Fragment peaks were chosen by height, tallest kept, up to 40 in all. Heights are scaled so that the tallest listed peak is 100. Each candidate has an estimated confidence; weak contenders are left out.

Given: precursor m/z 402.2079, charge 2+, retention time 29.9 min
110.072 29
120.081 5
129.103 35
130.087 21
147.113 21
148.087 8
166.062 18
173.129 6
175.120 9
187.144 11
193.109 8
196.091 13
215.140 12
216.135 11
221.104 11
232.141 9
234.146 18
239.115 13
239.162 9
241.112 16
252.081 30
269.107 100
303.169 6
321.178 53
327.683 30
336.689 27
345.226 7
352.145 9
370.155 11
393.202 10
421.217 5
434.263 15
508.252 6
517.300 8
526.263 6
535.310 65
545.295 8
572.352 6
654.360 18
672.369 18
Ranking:
#1 MHTISSK - confident
Chemical formula: C33H58N10O11S; Theoretical neutral mass: 802.4007 Da; Measured neutral mass: 802.401 Da
Ions assigned: 269.107 = b2 | 535.310 = y5 | 321.178 = y3 | 129.103 = y1-H2O | 327.683 = y6-H2O(2+) | 110.072 = Imm-H | 336.689 = y6(2+) | 147.113 = y1 | 130.087 = y1-NH3 | 654.360 = y6-H2O | 234.146 = y2 | 672.369 = y6 | 241.112 = a2 | 434.263 = y4 | 239.115 = internal HT | 215.140 = internal TI | 187.144 = internal TI-CO | 370.155 = b3 | 216.135 = y2-H2O | 221.104 = internal HT-H2O | 393.202 = precursor-H2O(2+) | 352.145 = b3-H2O | 517.300 = y5-H2O | 303.169 = y3-H2O

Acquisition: Sample organism: Homo sapiens. The fragmentation method was HCD.